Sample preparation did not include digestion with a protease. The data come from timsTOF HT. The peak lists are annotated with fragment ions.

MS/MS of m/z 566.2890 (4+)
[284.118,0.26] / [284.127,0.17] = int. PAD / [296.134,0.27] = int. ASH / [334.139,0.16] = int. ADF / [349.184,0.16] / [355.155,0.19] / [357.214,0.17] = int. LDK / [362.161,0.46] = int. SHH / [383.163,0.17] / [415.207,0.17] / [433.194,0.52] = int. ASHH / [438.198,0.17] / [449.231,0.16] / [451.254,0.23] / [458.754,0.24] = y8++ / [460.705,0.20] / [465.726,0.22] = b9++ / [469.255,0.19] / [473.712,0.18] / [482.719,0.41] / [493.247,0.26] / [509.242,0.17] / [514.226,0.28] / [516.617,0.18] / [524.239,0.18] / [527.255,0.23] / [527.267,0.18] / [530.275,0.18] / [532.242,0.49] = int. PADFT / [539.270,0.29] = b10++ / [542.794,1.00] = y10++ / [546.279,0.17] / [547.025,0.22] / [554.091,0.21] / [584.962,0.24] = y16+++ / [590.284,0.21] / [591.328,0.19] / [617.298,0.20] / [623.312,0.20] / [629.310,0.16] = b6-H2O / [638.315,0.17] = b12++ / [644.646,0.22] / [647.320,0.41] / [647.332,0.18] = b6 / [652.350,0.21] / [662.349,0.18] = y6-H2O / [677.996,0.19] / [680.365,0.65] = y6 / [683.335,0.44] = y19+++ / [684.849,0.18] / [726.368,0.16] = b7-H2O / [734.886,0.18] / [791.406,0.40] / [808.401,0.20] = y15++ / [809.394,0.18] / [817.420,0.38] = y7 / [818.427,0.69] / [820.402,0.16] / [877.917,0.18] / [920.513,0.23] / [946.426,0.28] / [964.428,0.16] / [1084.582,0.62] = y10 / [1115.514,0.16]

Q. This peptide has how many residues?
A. Its length is 21 residues.

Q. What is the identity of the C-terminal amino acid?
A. It is phenylalanine (F).

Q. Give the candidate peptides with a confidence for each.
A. TLASHHPADFTPAVHASLDKF (confidence 99%)

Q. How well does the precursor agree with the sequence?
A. The m/z calculates to 566.2880, so the error is +1.8 ppm.